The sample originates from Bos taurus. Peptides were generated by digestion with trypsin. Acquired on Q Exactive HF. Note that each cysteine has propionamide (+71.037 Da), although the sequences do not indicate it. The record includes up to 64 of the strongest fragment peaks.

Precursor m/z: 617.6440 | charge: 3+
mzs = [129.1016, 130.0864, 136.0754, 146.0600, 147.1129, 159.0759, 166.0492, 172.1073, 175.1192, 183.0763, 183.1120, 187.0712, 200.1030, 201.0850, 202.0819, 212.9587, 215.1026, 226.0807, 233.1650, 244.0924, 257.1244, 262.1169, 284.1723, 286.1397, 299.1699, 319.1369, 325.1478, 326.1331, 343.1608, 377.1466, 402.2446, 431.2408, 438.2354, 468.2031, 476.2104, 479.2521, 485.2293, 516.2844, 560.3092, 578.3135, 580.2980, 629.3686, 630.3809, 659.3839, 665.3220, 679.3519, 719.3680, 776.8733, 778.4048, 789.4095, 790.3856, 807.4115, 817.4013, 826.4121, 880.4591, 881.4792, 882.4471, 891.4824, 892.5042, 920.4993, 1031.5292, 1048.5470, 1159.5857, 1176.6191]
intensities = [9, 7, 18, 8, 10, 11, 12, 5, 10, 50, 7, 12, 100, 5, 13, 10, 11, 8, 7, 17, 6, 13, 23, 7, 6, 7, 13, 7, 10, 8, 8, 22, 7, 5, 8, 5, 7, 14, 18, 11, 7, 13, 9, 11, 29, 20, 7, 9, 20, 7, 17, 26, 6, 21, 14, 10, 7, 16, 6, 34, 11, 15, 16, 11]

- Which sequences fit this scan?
  * AQVDAW[Trp->Kynurenin]QQLQTFFHK | 90%

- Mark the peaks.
  y(1) (147.1129), y(2) (284.1723), y(3) (431.2408), y(4) (578.3135), y(5) (679.3519), y(6) (807.4115), y(7) (920.4993), y(8) (1048.5470), y(9) (1176.6191), y(11)^2 (719.3680), y(12)^2 (776.8733), y(13)^2 (826.4121), b(2) (200.1030), b(3) (299.1699), b(5) (485.2293), y(1)-H2O (129.1016), y(1)-NH3 (130.0864), y(6)-H2O (789.4095), y(6)-NH3 (790.3856), y(8)-NH3 (1031.5292), y(9)-NH3 (1159.5857), y(9)-NH3^2 (580.2980), y(13)-H2O^2 (817.4013), b(2)-NH3 (183.0763), b(5)-NH3 (468.2031), a(2) (172.1073), int DA-CO (159.0759), int DA (187.0712), int VD (215.1026), int QQ (257.1244), int AW[Trp->Kynurenin] (262.1169), int VDA (286.1397), int QVD (343.1608), int DAW[Trp->Kynurenin] (377.1466), int VDAW[Trp->Kynurenin] (476.2104)

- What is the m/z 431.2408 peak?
  The annotation at m/z 431.2408 is y(3), which stands for the last 3 residues (FHK), charge 1+.

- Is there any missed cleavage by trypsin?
  No missed cleavages.

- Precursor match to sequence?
  With a calculated m/z of 617.6443, the error comes to -0.5 ppm.

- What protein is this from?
  ACOT2 protein (ACOT2, A6QQA9), residues 437 to 451.